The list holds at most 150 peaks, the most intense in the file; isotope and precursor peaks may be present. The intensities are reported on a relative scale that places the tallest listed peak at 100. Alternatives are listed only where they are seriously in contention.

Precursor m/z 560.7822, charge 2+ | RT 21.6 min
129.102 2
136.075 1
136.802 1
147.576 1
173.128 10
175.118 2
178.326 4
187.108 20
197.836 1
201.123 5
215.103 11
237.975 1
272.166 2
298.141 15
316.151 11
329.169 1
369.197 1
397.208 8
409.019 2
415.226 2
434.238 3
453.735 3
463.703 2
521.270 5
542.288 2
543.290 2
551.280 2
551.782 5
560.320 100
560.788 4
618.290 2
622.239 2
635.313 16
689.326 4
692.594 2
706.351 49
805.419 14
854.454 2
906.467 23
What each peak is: 175.118 is y1 +R, 434.238 is y4 +TSA, 521.270 is y5 +S, 635.313 is y6 +N, 706.351 is y7 +A, 805.419 is y8 +V, 906.467 is y9 +T, 453.735 is y9++, 215.103 is b2 +DV, 316.151 is b3 +T, 618.290 is y6-NH3, 689.326 is y7-NH3, 298.141 is b3-H2O, 397.208 is b4-H2O, 187.108 is a2, 551.782 is parent-H2O++, 560.788 is parent++, 173.128 is internal VT-CO, 201.123 is internal VT
Proposed sequence: DVTVANSTSAR
Confidence: confident
Modified residues: none
Molecular formula: C44H77N15O19
Precursor mass error: -1.9 ppm
Explained intensity: 61%
Species: Rhodotorula toruloides
Precursor neutral mass: 1119.550 Da

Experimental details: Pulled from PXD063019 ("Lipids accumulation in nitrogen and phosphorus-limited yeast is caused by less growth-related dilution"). The study covers Yarrowia lipolytica and Rhodotorula toruloides. Experimental condition: strain: IFO0880; material: cells; method: label-free data-dependent acquisition, Orbitrap Fusion Lumos. The protein sample was treated with trypsin for digestion. Method used for fragmentation: HCD.